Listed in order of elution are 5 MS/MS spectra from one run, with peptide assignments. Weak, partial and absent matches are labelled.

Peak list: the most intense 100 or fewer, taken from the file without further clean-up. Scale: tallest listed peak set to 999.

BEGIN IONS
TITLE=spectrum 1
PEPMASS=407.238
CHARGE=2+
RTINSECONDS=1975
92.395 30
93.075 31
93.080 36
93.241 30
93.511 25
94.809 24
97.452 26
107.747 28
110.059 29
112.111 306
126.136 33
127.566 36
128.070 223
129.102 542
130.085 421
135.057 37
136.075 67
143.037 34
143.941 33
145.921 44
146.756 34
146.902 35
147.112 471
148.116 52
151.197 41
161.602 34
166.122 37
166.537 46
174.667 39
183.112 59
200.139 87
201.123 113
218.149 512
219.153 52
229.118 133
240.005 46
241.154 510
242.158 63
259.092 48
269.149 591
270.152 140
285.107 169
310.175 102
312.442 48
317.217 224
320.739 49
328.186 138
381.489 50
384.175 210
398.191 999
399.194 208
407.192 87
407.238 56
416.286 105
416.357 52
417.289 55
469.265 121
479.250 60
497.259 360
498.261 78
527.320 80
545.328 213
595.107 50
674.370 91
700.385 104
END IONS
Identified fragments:
mz,ion
147.112,y1 +K
218.149,y2 +A
317.217,y3 +V
416.286,y4 +V
545.328,y5 +E
674.370,y6 +E
269.149,b2 +[+26.0157]-IE
398.191,b3 +E
497.259,b4 +V
129.102,y1-H2O
130.085,y1-NH3
200.139,y2-H2O
201.123,y2-NH3
527.320,y5-H2O
479.250,b4-H2O
112.111,a1
241.154,a2
469.265,a4
407.238,prec 2+
229.118,internal EV
259.092,internal EE
310.175,internal EVV-H2O
328.186,internal EVV
148.116,y1 13C
219.153,y2 13C
242.158,a2 13C
270.152,b2 13C
399.194,b3 13C
417.289,y4 13C
498.261,b4 13C
Proposed peptides:
#1 [+26.0157]-IEEVVAK (confidence 90%)

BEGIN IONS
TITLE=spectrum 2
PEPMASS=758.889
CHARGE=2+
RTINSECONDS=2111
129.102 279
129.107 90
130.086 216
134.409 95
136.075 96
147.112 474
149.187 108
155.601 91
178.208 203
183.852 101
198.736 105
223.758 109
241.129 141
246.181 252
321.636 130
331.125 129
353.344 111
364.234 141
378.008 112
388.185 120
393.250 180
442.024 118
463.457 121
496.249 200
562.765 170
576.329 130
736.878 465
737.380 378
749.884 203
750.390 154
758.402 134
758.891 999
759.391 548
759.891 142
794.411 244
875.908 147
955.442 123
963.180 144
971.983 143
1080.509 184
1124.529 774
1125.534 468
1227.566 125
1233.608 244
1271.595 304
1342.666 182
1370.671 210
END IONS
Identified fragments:
mz,ion
147.112,y1 +K
246.181,y2 +V
393.250,y3 +F
1233.608,y11
496.249,b4
794.411,b7 +NAL
1124.529,b10 +TND
562.765,b10 2+
1271.595,b11 +F
1370.671,b12 +V
129.102,y1-H2O
130.086,y1-NH3
1342.666,a12
749.884,prec-H2O 2+
758.891,prec 2+
331.125,internal TND
750.390,prec-H2O 2+ 13C
759.391,prec 2+ 13C
759.891,prec 2+ 13C2
1125.534,b10 13C
Proposed peptides:
#1 [+26.0157]-TRPDNALTNDFVK (confidence 75%)
#2 none of these (confidence 25%)

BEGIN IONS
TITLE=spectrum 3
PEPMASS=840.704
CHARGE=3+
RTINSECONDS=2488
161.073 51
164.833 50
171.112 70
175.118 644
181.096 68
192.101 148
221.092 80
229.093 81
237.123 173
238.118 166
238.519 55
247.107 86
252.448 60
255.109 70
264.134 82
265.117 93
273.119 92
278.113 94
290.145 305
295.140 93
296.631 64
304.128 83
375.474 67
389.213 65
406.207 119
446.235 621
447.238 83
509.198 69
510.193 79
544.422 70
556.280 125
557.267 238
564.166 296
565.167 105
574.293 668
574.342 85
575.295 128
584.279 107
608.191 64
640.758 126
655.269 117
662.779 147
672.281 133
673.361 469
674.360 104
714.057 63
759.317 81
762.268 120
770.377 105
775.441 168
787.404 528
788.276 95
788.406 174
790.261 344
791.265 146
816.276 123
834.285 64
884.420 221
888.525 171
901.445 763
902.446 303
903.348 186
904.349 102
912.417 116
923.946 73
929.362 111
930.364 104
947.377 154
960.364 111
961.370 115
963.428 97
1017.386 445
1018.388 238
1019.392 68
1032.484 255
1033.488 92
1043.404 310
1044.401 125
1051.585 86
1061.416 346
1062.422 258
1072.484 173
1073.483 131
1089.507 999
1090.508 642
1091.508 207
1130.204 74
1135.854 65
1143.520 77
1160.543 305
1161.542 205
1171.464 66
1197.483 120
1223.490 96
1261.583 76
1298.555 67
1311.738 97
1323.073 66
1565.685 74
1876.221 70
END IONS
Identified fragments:
mz,ion
175.118,y1 +R
290.145,y2 +D
389.213,y3 +V
446.235,y4 +G
574.293,y5 +Q
673.361,y6 +V
787.404,y7 +N
901.445,y8 +N
1032.484,y9 +M
1089.507,y10 +G
1160.543,y11 +A
1261.583,y12 +T
265.117,b2 +YT
608.191,b5 +GFD[+23.9581]
834.285,b7 +PE
947.377,b8 +I
1061.416,b10 +GG
273.119,y2-NH3
556.280,y5-H2O
557.267,y5-NH3
770.377,y7-NH3
884.420,y8-NH3
1072.484,y10-NH3
1143.520,y11-NH3
247.107,b2-H2O
304.128,b3-H2O
816.276,b7-H2O
929.362,b8-H2O
1043.404,b10-H2O
237.123,a2
171.112,internal IG
229.093,internal NN
447.238,y4 13C
575.295,y5 13C
674.360,y6 13C
788.406,y7 13C
902.446,y8 13C
930.364,b8-H2O 13C
1033.488,y9 13C
1044.401,b10-H2O 13C
1062.422,b10 13C
1073.483,y10-NH3 13C
1090.508,y10 13C
1091.508,y10 13C2
1161.542,y11 13C
Proposed peptides:
#1 YTGFDPEIGGPTTAGMNNVQGVDR, carrying an aluminium ion in place of three protons (+23.958 Da) at an undetermined site (confidence 90%)

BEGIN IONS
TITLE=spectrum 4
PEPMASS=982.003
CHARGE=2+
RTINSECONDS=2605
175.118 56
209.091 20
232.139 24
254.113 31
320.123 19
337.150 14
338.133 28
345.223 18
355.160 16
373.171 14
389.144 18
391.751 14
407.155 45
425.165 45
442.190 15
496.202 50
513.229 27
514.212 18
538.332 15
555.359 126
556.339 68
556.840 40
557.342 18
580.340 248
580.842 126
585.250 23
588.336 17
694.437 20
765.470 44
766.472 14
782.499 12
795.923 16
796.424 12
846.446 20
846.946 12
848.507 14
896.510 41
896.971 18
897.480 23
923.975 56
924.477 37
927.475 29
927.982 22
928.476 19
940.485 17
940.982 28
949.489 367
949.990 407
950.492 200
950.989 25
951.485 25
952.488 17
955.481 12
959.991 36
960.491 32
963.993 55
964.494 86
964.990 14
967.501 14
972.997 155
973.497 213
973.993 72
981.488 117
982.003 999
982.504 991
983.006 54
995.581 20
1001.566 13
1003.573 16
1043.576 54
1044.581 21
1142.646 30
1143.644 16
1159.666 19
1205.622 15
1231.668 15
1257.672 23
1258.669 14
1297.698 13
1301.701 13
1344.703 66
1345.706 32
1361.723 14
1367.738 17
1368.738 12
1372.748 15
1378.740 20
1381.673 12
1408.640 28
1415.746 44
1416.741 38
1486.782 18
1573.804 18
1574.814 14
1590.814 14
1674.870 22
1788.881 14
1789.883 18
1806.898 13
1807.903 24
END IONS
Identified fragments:
mz,ion
175.118,y1 +R
232.139,y2 +G
345.223,y3 +L
555.359,y5 +PI
782.499,y7 +AR
1159.666,y10 +VFM
580.340,y10 2+
1361.723,y12 +SD
1590.814,y15 +SAA
795.923,y15 2+
846.446,y16 2+ +T
896.971,y17 2+ +T
373.171,b3 +[+42.0106]-QTT
1408.640,b13
1788.881,b17
538.332,y5-NH3
694.437,y6-NH3
765.470,y7-NH3
896.510,y8-NH3
1043.576,y9-NH3
1142.646,y10-NH3
1257.672,y11-NH3
1344.703,y12-NH3
1415.746,y13-NH3
1486.782,y14-NH3
1573.804,y15-NH3
1674.870,y16-NH3
254.113,b2-H2O
355.160,b3-H2O
442.190,b4-H2O
513.229,b5-H2O
514.212,b5-NH3
585.250,b6-NH3
972.997,prec-H2O 2+
973.497,prec-NH3 2+
982.003,prec 2+
580.842,y10 2+ 13C
766.472,y7-NH3 13C
796.424,y15 2+ 13C
846.946,y16 2+ 13C
897.480,y17 2+ 13C
973.993,prec-NH3 2+ 13C
982.504,prec 2+ 13C
983.006,prec 2+ 13C2
1044.581,y9-NH3 13C
1143.644,y10-NH3 13C
1258.669,y11-NH3 13C
1345.706,y12-NH3 13C
1416.741,y13-NH3 13C
1574.814,y15-NH3 13C
1789.883,b17 13C
Proposed peptides:
#1 [+42.0106]-QTTSAASDVFMARPILGR (confidence 85%)
#2 none of these (confidence 15%)

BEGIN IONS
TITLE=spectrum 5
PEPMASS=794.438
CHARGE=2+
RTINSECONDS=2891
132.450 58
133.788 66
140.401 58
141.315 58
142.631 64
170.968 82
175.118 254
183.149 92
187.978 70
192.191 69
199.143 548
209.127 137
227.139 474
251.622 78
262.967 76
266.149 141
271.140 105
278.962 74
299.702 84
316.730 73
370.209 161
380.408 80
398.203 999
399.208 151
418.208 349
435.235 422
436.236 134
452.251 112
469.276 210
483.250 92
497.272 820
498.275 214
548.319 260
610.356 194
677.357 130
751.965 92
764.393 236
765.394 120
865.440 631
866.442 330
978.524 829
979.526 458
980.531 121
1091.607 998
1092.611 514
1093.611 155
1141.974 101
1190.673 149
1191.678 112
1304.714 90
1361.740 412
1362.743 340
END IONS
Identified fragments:
mz,ion
175.118,y1 +R
435.235,y3 +PY
548.319,y4 +I
677.357,y5 +E
764.393,y6 +S
865.440,y7 +T
978.524,y8 +L
1091.607,y9 +L
1190.673,y10 +V
1304.714,y11 +N
1361.740,y12 +G
227.139,b2 +[+26.0157]-VT
398.203,b4 +GN
497.272,b5 +V
610.356,b6 +L
418.208,y3-NH3
209.127,b2-H2O
266.149,b3-H2O
199.143,a2
370.209,a4
469.276,a5
271.140,internal GNV
399.208,b4 13C
436.236,y3 13C
498.275,b5 13C
765.394,y6 13C
866.442,y7 13C
979.526,y8 13C
980.531,y8 13C2
1092.611,y9 13C
1093.611,y9 13C2
1191.678,y10 13C
1362.743,y12 13C
Proposed peptides:
#1 [+26.0157]-VTGNVLLTSEIPYR (confidence 85%)
#2 none of these (confidence 15%)

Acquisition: The sample was obtained from Flavobacterium johnsoniae UW101. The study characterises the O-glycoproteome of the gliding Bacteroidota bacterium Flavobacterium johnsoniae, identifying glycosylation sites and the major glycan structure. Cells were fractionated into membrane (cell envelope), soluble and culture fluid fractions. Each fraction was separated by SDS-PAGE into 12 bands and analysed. Recorded for this sample: strain: UW101; extract: SDS-PAGE gel bands, trypsin digest. Digestion of the proteins employed trypsin. Measurements were performed with Orbitrap Fusion Lumos as the instrument.